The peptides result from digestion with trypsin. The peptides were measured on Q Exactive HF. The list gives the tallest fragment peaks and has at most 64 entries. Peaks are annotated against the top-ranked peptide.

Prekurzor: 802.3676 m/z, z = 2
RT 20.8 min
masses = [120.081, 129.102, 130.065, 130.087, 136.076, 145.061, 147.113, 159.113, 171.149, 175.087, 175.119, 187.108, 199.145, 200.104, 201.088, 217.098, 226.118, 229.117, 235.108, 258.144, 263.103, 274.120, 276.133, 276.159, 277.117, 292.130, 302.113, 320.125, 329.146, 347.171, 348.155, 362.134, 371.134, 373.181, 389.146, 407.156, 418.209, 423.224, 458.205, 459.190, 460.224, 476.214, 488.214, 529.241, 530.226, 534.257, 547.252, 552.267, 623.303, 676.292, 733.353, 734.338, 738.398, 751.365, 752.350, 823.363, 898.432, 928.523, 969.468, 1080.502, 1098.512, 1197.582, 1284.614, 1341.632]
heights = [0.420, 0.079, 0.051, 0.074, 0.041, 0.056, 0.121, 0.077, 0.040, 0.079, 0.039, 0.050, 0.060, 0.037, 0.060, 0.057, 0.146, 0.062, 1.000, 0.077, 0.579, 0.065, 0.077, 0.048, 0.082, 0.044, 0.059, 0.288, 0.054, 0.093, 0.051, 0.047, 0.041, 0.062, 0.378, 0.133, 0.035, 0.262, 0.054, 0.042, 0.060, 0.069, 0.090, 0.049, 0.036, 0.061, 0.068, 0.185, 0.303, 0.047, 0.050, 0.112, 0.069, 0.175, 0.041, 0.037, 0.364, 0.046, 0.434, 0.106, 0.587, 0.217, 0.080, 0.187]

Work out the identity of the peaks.
120.081: imm F, 129.102: y1-H2O, 130.087: y1-NH3, 145.061: internal GS, 147.113: y1, 159.113: internal SV-CO, 187.108: internal SV, 200.104: internal QA, 201.088: internal EA, 229.117: internal VE, 235.108: a2, 258.144: y2-H2O, 263.103: b2, 276.133: internal FQ, 276.159: y2, 277.117: internal EF, 292.130: a3, 302.113: b3-H2O, 320.125: b3, 329.146: internal QAE, 347.171: internal AFQ, 348.155: internal EAF, 389.146: b4-H2O, 407.156: b4, 418.209: internal AFQA, 423.224: y3, 476.214: internal EAFQ, 488.214: b5-H2O, 534.257: y4-H2O, 552.267: y4, 623.303: y5, 733.353: y6-H2O, 734.338: y6-NH3, 751.365: y6, 898.432: y7, 969.468: y8, 1080.502: y9-H2O, 1098.512: y9, 1197.582: y10, 1284.614: y11, 1341.632: y12

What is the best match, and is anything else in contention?
  DFGSVEAFQAEFEK [secure, 99%]

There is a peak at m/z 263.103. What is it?
That's b2 at m/z 263.103, in other words the first 2 residues (DF), charge 1+.

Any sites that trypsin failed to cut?
No site was missed.